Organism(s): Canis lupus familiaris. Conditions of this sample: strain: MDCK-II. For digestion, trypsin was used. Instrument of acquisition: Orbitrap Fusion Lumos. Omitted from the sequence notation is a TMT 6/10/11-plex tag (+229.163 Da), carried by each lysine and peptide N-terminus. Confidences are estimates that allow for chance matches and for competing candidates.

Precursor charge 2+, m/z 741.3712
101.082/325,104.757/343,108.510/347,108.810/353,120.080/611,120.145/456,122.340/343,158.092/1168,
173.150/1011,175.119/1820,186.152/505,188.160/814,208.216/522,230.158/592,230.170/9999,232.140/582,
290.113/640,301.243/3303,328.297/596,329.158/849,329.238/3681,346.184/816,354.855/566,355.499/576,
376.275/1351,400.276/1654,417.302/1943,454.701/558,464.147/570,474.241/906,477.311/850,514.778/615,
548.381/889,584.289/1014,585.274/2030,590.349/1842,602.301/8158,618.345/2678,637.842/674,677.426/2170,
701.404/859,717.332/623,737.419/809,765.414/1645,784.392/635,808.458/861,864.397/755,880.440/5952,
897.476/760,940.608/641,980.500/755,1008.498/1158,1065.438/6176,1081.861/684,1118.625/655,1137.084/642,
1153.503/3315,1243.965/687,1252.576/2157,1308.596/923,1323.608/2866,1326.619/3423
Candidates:
1. VAW[Dioxidation]FDQQNGR (90%)
Modified residues: dioxidation on W3 | Precursor error: +1.1 ppm | Intensity explained: 65% | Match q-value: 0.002
Peak annotations:
tag ion	230.170
y_5	602.301
y_8-NH3	1065.438
b_5	880.440
b_1	329.238
y_9	1153.503
a_1	301.243
b_3	618.345
y_5-NH3	585.274
a_3	590.349
y_1	175.119
b_2	400.276
b_4	765.414
y_1-NH3	158.092
b_6	1008.498
y_4	474.241
y_3-NH3	329.158
y_3	346.184
a_4	737.419
y_7	864.397
a_6	980.500
AW[Dioxidation] internal	290.113
y_6	717.332
imm F	120.080
y_2	232.140